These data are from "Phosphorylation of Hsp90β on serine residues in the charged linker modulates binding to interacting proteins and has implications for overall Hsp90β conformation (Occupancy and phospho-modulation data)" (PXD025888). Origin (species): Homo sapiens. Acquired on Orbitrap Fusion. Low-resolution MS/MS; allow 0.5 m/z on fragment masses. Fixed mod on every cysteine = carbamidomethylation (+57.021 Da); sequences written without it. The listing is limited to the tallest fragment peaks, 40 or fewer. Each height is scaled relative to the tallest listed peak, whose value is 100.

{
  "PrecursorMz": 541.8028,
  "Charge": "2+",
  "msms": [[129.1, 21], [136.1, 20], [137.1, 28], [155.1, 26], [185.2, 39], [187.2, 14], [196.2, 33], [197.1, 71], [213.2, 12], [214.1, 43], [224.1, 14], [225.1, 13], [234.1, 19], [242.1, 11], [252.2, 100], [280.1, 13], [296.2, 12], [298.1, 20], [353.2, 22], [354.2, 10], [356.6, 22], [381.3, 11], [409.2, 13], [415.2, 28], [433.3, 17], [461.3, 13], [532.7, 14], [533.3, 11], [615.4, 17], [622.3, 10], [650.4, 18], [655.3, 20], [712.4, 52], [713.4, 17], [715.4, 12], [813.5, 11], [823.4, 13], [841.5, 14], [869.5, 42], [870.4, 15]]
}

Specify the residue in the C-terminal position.
Lysine, symbol K.

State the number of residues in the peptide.
Number of residues: 9.

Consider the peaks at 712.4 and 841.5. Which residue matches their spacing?
They sit 129.1 apart, and that matches glutamate (E) (residue mass 129.0).

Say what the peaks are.
155.1 y1, 252.2 y2, 415.2 y3, 615.4 y5, 712.4 y6, 356.6 y6(2+), 841.5 y7, 242.1 b2, 137.1 y1-H2O, 234.1 y2-H2O, 823.4 y7-H2O, 224.1 b2-H2O, 353.2 b3-H2O, 650.4 b6-H2O, 813.5 b7-H2O, 214.1 a2, 532.7 precursor-H2O(2+), 136.1 imm. Y, 713.4 y6 isotope

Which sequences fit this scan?
QIEPSLYPK[+8.0142]
Reliability: 99%

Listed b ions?
b2.

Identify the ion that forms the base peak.
The m/z 252.2 peak is y2, meaning the last 2 residues (PK), charge 1+.

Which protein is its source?
RNA polymerase II-associated protein 3 (RPAP3, Q9H6T3), residues 572 to 580.

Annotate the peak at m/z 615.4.
The peak at m/z 615.4 belongs to y5, i.e. the last 5 residues (SLYPK), charge 1+.